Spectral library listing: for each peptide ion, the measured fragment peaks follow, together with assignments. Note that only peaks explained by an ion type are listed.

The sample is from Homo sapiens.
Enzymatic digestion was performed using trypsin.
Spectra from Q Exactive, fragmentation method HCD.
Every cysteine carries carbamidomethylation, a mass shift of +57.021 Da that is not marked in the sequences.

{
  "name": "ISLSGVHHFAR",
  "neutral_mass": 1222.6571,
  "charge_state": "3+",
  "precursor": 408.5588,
  "x": [173.128,175.119,183.112,201.123,244.128,246.156,265.645,275.124,334.174,345.177,357.214,381.188,393.225,412.218,446.731,455.736,503.270,512.277,530.283,546.791,555.794,667.342,766.410,823.429,910.462],
  "rel": [100,38,15,49,18,15,6,5,65,11,5,4,35,30,10,100,14,36,82,11,80,81,4,26,59],
  "annotation": ["a2","y1","b2-H2O","b2","internal-SGV","y2","y4 2+","internal-HH","y5 2+","internal-SLSG","internal-LSGV","internal-SGVH","y3","y7 2+","y8-H2O 2+","y8 2+","y9-H2O 2+","y9 2+","y4","y10-H2O 2+","y10 2+","y5","y6","y7","y8"]
}
Estimated confidence: 99%

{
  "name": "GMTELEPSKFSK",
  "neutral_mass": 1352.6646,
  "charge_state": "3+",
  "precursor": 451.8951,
  "x": [130.086,147.112,161.074,189.069,234.144,313.188,326.171,344.181,347.200,381.212,402.716,427.220,445.891,446.224,460.254,468.263,523.780,532.786,547.288,583.309,596.342,677.339,693.392,804.425,822.432,935.522],
  "rel": [7,12,48,18,10,12,7,13,32,16,12,7,6,7,7,9,12,7,8,14,9,8,100,13,17,30],
  "annotation": ["y1-NH3","y1","a2","b2","y2","internal-PSK","internal-TEL-H2O","internal-TEL","y6 2+","y3","y7-H2O 2+","internal-LEPS","precursor-H2O 3+","precursor-NH3 3+","internal-PSKF","y8 2+","y9-H2O 2+","y9 2+","internal-PSKFS","y10 2+","y5","precursor 2+","y6","y7-H2O","y7","y8"]
}
Estimated confidence: 99%